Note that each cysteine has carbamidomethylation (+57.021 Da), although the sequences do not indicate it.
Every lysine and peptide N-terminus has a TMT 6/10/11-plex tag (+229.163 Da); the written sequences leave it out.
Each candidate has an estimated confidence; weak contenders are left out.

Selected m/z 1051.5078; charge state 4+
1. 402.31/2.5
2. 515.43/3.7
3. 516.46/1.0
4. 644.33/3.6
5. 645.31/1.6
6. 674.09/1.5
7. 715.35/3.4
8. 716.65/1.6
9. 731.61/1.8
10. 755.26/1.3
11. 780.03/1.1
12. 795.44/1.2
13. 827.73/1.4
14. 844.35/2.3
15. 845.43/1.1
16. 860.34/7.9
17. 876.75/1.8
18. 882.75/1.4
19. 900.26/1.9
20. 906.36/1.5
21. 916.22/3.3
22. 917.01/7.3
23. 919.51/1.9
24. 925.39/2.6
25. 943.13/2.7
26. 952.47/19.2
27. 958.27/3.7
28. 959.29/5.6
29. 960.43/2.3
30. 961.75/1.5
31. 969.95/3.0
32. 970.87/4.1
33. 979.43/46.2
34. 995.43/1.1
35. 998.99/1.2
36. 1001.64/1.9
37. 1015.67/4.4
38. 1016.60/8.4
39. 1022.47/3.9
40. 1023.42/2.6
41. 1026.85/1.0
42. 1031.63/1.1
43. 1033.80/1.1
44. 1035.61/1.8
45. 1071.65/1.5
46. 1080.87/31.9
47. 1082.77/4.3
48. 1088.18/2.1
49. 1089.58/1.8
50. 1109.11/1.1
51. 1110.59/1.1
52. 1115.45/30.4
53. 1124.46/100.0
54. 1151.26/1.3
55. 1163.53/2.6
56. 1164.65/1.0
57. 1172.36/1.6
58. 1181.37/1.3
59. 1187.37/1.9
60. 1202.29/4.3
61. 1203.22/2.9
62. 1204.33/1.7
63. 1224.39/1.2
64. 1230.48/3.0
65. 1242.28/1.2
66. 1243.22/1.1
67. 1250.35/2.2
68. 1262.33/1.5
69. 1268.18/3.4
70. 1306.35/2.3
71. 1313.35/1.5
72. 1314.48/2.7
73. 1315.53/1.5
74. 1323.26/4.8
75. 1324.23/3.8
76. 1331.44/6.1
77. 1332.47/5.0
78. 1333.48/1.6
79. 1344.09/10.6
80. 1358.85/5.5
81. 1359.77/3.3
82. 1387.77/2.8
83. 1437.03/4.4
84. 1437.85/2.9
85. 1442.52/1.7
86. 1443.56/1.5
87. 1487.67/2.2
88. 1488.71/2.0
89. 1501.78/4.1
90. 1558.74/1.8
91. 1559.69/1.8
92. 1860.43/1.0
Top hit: WEDTVEKDQELAQESPPGM[+15.9949]AGVENEDEAELNLR - confident
Calculated mass: 4202.0003 Da; Mass error: +0.4 ppm; Cleavages seen: 13 of 32; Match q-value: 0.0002; Species: Homo sapiens; Precursor neutral mass: 4202.002 Da; Order taken from the database: W1-V5, E6-A12, Q13-E14, P16-M19, G21-V22, N24-E25, E29-L30, N31-R33
Annotation:
1124.46 → b15++
979.43 → y18++
1080.87 → b14++
1115.45 → y28+++
952.47 → b12++
860.34 → b5+
1331.44 → y11+
959.29 → y8+
1358.85 → b20++
1332.47 → y11+ M+1
1323.26 → b19++
1202.29 → y10+
1022.47 → y19++
644.33 → y5+
715.35 → y6+
969.95 → y18-H2O++
1203.22 → y10+ M+1
1163.53 → b16-H2O++
402.31 → y3+
960.43 → y8+ M+1
844.35 → y7+
1487.67 → y13+
1488.71 → y13+ M+1
645.31 → y5+ M+1
845.43 → y7+ M+1

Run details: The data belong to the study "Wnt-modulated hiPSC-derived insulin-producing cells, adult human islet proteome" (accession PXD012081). Organism(s): Homo sapiens. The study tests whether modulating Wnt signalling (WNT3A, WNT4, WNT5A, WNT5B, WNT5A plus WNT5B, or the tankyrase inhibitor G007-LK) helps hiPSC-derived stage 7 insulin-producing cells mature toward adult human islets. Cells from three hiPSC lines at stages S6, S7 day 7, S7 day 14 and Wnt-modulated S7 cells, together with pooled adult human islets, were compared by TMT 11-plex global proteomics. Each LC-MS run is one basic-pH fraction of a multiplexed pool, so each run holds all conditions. Digestion of the proteins employed trypsin. Spectra were acquired by CID fragmentation; the instrument was Orbitrap Fusion. The fragment scans are low resolution (about ±0.5 m/z).